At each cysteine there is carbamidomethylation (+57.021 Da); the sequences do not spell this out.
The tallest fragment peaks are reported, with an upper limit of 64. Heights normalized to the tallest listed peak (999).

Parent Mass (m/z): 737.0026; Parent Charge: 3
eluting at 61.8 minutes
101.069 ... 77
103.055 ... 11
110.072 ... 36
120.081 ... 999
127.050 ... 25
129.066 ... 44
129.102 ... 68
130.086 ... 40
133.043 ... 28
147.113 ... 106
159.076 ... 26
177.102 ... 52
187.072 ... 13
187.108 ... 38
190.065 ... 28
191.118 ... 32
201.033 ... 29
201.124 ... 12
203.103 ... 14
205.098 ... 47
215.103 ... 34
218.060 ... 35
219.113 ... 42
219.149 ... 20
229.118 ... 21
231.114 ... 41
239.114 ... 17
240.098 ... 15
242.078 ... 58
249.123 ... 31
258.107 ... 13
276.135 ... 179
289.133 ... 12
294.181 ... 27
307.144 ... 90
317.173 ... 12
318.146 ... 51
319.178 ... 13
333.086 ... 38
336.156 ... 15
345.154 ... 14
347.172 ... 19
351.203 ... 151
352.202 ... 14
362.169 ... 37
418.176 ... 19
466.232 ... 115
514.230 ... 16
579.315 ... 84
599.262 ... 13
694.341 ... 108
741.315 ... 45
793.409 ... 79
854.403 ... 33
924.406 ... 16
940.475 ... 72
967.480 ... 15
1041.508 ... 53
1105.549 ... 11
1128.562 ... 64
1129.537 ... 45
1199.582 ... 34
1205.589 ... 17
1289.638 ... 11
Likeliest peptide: GCDATEQEITHILSFAECK, high, 90%
Mods: only the fixed ones
Molecular formula: C92H145N25O34S2
Calculated mass: 2207.9827 Da
Precursor error: +1.5 ppm
Backbone bonds with an ion: 8 of 18
Protein match: AMP-binding protein (TPE_0470, S6A2U2)
Position in protein: 92-110
Neutral mass: 2207.986 Da
Peak assignments:
| m/z | ion |
|---|---|
| 101.069 | imm(Q) |
| 110.072 | imm(H) |
| 120.081 | imm(F) |
| 129.102 | y1-H2O |
| 130.086 | y1-NH3 |
| 133.043 | imm(C(cam)) |
| 147.113 | y1 |
| 159.076 | internal-DA-CO |
| 187.072 | internal-DA |
| 190.065 | a2 |
| 191.118 | internal-FA-CO |
| 201.124 | internal-LS |
| 218.060 | b2 |
| 219.113 | internal-FA |
| 239.114 | internal-TH |
| 240.098 | internal-EQ-H2O |
| 258.107 | internal-EQ |
| 289.133 | y2-H2O |
| 307.144 | y2 |
| 333.086 | b3 |
| 418.176 | y3-H2O |
| 741.315 | y6 |
| 854.403 | y7 |
| 967.480 | y8 |
| 1205.589 | y10 |

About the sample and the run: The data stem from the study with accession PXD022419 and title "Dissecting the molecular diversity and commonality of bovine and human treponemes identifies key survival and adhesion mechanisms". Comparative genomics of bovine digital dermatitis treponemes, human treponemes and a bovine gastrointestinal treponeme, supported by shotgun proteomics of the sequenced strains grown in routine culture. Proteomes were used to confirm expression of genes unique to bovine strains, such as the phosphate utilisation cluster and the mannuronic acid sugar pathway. Experimental condition: organism: Treponema pedis; material: cell pellet. The peptides come from proteins digested with trypsin. Instrument of acquisition: Q Exactive.